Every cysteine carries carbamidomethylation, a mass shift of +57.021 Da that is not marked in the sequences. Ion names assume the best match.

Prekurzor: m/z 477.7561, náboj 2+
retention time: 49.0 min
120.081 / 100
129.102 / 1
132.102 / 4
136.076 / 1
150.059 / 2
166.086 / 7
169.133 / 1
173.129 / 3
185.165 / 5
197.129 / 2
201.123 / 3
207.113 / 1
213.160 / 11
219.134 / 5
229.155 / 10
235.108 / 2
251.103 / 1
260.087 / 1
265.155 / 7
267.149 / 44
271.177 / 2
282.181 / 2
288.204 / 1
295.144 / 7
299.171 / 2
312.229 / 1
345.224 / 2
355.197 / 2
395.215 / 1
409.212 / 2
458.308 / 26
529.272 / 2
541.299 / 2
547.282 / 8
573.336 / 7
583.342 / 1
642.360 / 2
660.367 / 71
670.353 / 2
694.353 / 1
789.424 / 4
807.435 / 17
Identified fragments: 120.081 Imm-F; 660.367 y6; 267.149 a2; 458.308 y4; 807.435 y7; 573.336 y5; 295.144 b2; 132.102 y1; 789.424 y7-H2O; 642.360 y6-H2O; 235.108 int FS; 271.177 y2-NH3; 288.204 y2; 395.215 y7-H2O^2; 207.113 int FS-CO; 260.087 int SDG
Assignment: FFSDGIRL
Posterior probability: 99%
Mods: none; Formula: C45H67N11O12; Calculated mass: 953.4971 Da; Precursor error: +0.6 ppm; Matched intensity: 77%; Bonds covered: 6 of 7; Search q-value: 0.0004; Measured neutral mass: 953.498 Da

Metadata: The sample was obtained from Homo sapiens. Sample conditions: strain: HEK 293T; extract: chymotrypsin digest. The peptides come from proteins digested with chymotrypsin. Setup: Q Exactive, HCD.